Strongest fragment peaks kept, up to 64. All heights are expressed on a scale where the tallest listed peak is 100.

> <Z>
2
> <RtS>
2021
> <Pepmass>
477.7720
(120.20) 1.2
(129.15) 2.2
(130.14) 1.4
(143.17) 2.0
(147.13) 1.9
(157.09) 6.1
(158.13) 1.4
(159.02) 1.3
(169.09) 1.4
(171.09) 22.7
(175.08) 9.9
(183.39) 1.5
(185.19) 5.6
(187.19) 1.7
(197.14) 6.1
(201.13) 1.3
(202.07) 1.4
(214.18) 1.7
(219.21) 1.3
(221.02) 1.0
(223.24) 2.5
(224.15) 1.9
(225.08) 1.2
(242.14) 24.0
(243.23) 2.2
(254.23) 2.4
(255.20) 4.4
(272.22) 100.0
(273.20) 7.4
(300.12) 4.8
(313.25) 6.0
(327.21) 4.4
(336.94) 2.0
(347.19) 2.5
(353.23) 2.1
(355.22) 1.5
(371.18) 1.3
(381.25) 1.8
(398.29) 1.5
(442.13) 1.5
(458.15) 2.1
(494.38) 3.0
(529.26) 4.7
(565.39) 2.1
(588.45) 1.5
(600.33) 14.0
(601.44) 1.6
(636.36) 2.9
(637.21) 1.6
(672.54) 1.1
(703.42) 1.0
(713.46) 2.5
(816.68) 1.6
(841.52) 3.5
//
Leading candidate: LGALAAADPR
Est. probability: 0.99
PTMs: none
Calculated mass: 953.5294 Da
Precursor mass error: +0.0 ppm
Intensity explained: 70%
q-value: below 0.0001
Protein match: 4-aminobutyrate aminotransferase (gabT, I7FWM6)
Protein positions: 359-368
Species: Mycolicibacterium smegmatis
Order not shown by the fragments: A7-D8
Assigned peaks: a2 (143.17), y1-H2O (157.09), b2 (171.09), y1 (175.08), b3 (242.14), y2-H2O (254.23), y2-NH3 (255.20), y2 (272.22), a4 (327.21), y4 (458.15), y5 (529.26), y6 (600.33), y6 13C (601.44), y7 (713.46), y9 (841.52)

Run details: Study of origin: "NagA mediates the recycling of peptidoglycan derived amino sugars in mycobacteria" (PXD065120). Sample organism: Mycolicibacterium smegmatis. The sample: material: whole cells; medium: Middlebrook 7H9; time: mid-exponential phase (OD600 0.8); genotype: wild type. The peptides result from digestion with trypsin. These spectra were measured on Orbitrap Fusion. Expect fragment mass errors of up to 0.5 m/z.